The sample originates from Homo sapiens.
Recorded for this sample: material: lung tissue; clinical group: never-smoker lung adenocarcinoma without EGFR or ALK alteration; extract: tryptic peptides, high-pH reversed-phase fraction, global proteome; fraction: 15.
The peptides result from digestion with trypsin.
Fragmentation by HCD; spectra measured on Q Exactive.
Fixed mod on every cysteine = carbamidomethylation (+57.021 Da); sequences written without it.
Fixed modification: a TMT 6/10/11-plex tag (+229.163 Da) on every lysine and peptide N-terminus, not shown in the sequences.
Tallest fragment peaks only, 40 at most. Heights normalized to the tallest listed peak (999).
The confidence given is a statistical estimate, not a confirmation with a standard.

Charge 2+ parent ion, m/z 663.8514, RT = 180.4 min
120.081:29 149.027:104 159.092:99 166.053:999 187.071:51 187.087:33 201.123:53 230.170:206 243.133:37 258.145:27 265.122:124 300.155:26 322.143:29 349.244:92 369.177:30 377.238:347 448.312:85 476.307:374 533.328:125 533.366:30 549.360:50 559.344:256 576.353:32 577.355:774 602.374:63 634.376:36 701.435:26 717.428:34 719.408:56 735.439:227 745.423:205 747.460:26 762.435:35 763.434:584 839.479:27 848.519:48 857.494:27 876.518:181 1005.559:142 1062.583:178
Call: FVTWIEGVM[+15.9949] - very strong
Mods: oxidation on M9; Precursor error: -0.8 ppm; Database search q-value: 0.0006; Protein match: Plasminogen (PLG, P00747); Position in protein: 799-807; Specificity: one end was not made by the enzyme
Peak identities: immonium F = 120.081, immonium W = 159.092, y1 = 166.053, int. EG = 187.071, y2-CH4SO = 201.123, intact tag = 230.170, int. IE = 243.133, y3-CH4SO = 258.145, y2 = 265.122, int. IEG = 300.155, y3 = 322.143, a1 = 349.244, b1 = 377.238, a2 = 448.312, b2 = 476.307, a3 = 549.360, b3-H2O = 559.344, b3 = 577.355, a4 = 735.439, b4-H2O = 745.423, b4 = 763.434, a5 = 848.519, b5 = 876.518, b6 = 1005.559, b7 = 1062.583